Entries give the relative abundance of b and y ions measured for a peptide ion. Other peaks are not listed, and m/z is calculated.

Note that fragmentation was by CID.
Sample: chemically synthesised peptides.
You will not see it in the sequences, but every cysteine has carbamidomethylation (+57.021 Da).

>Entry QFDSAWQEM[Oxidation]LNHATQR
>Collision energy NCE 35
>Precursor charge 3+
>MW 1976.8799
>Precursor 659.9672
M/Z|Intensity|assignment
238.135|1|y4++
276.134|3|b2
303.178|1|y2
306.664|2|y5++
363.686|2|y6++
391.161|1|b3
404.225|3|y3
420.228|3|y7++
475.262|3|y4
478.193|1|b4
493.745|9|y8++
549.230|3|b5
558.267|21|y9++
612.321|3|y5
622.296|43|y10++
715.336|100|y11++
726.364|1|y6
735.310|1|b6
750.854|28|y12++
794.370|25|y13++
839.448|1|y7
851.884|37|y14++
863.368|1|b7
902.391|1|b15++
986.484|1|y8
992.411|1|b8
1115.526|1|y9
1252.530|1|b10

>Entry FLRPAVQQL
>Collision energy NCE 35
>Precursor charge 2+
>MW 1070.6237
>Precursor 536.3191
M/Z|Intensity|assignment
260.160|15|y2
261.160|5|b2
293.179|1|b5++
342.713|1|b6++
388.219|11|y3
406.243|3|y7++
406.742|18|b7++
417.261|41|b3
470.772|100|b8++
487.287|3|y4
514.314|5|b4
558.325|1|y5
585.351|6|b5
655.377|34|y6
684.419|34|b6
811.478|6|y7
812.478|46|b7
924.562|2|y8
940.536|3|b8

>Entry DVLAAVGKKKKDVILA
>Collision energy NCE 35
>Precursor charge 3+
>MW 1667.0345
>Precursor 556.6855
M/Z|Intensity|assignment
203.139|5|y2
215.103|13|b2
316.223|1|y3
328.187|7|b3
377.727|1|b8++
399.224|3|b4
415.292|1|y4
457.805|2|y8++
470.261|3|b5
505.821|6|b10++
521.853|8|y9++
530.318|5|y5
550.364|2|y10++
569.329|3|b6
569.869|3|b11++
599.898|8|y11++
626.351|18|b7
627.382|18|b12++
635.416|17|y12++
658.413|3|y6
670.935|68|y13++
676.917|6|b13++
727.477|100|y14++
733.459|71|b14++
754.446|2|b8
786.508|2|y7
790.001|37|b15++
882.541|1|b9
914.603|1|y8
1010.636|1|b10
1042.698|1|y9
1099.720|1|y10
1138.731|1|b11
1198.788|1|y11
1253.758|1|b12
1352.826|1|b13

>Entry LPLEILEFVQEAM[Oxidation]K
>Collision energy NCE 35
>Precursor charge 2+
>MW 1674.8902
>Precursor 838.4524
M/Z|Intensity|assignment
294.148|11|y2
324.228|6|b3
365.185|24|y3
453.271|54|b4
494.228|40|y4
499.237|1|y8++
566.355|66|b5
612.321|1|y10++
622.286|57|y5
679.439|51|b6
721.355|61|y6
733.384|4|y12++
781.910|52|y13++
808.482|61|b7
868.423|88|y7
955.550|31|b8
997.466|98|y8
1054.618|53|b9
1110.550|100|y9
1182.677|37|b10
1223.634|43|y10
1311.719|24|b11
1352.677|23|y11
1382.757|17|b12
1465.761|11|y12
1529.792|13|b13
1562.813|1|y13

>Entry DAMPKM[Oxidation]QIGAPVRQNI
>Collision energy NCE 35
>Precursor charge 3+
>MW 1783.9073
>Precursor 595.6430
M/Z|Intensity|assignment
187.071|2|b2
246.145|1|y2
272.133|1|b5++
315.190|1|y5++
318.112|4|b3
345.651|1|b6++
363.716|35|y6++
374.203|2|y3
399.235|5|y7++
409.680|2|b7++
415.165|2|b4
427.746|5|y8++
466.222|10|b8++
484.288|4|y9++
494.733|11|b9++
530.252|100|b10++
530.305|100|y4
543.260|4|b5
548.317|3|y10++
628.312|3|b12++
629.373|4|y5
690.295|3|b6
706.363|8|b13++
726.426|67|y6
734.409|30|y13++
770.392|9|b14++
797.463|4|y7
799.929|5|y14++
818.354|8|b7
827.414|34|b15++
835.447|3|y15++
854.484|16|y8
931.438|4|b8
967.568|1|y9
988.459|2|b9
1059.496|11|b10
1095.627|1|y10
1255.617|1|b12
1411.719|1|b13

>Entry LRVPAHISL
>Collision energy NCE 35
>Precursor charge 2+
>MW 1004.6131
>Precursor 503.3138
M/Z|Intensity|assignment
219.134|6|y2
235.142|1|y4++
269.179|1|b5++
270.192|2|b2
319.187|1|y6++
332.218|6|y3
337.708|100|b6++
368.721|1|y7++
369.261|3|b3
394.250|91|b7++
437.767|67|b8++
446.772|13|y8++
466.314|2|b4
469.277|3|y4
537.351|9|b5
540.314|1|y5
637.367|4|y6
674.410|33|b6
736.435|3|y7
787.494|7|b7
874.526|4|b8
892.536|1|y8

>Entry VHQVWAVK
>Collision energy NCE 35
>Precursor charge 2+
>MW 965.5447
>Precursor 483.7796
M/Z|Intensity|assignment
147.113|3|y1
237.135|51|b2
246.181|2|y2
317.218|4|y3
325.674|1|b5++
361.193|1|b6++
365.193|10|b3
410.727|1|b7++
434.245|81|y7++
464.262|4|b4
503.298|6|y4
602.366|16|y5
650.341|3|b5
721.378|6|b6
730.425|100|y6
820.446|11|b7
867.484|1|y7